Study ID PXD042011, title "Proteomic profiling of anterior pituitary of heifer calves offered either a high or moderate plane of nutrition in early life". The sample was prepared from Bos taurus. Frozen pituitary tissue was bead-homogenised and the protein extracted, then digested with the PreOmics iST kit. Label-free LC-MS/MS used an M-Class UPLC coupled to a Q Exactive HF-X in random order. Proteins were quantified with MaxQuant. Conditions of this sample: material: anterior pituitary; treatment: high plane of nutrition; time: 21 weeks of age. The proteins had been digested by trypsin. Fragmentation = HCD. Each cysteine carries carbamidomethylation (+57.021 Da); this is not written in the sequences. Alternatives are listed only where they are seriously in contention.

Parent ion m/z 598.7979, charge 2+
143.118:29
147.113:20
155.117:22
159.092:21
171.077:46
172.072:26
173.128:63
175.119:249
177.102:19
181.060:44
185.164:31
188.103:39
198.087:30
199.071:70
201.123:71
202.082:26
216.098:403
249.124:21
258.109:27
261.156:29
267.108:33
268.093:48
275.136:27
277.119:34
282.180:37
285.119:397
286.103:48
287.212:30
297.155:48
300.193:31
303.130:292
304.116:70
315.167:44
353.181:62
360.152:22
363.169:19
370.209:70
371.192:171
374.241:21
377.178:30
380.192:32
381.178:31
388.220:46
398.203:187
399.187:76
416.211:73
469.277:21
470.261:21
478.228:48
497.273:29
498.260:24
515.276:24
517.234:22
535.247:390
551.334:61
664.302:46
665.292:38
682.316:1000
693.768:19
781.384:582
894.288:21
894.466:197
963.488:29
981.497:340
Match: TNSLVFGTSDR (99%)
Chemical formula: C50H81N15O19
Theoretical neutral mass: 1195.5833 Da
Matched intensity: 83%
Backbone bonds with an ion: 8 of 10
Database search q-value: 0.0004
Neutral mass: 1195.581 Da
Ion assignments: y6 682.316 | y7 781.384 | b2 216.098 | b3-H2O 285.119 | y5 535.247 | y9 981.497 | b3 303.130 | y1 175.119 | y8 894.466 | b4-H2O 398.203 | b4-NH3 399.187 | b4 416.211 | int. SL 201.123 | b2-NH3 199.071 | int. TSD 304.116 | int. SL-CO 173.128 | b3-NH3 286.103 | y4 478.228 | int. NSL-H2O 297.155 | y6-H2O 664.302 | a4 388.220 | int. NSL 315.167 | a2 188.103 | y6-NH3 665.292 | int. SLV-H2O 282.180 | int. SLV 300.193 | b2-H2O 198.087 | y3 377.178 | y9-H2O 963.488 | b5-H2O 497.273 | a3 275.136 | int. NS 202.082 | b5-NH3 498.260 | y3-NH3 360.152 | y5-H2O 517.234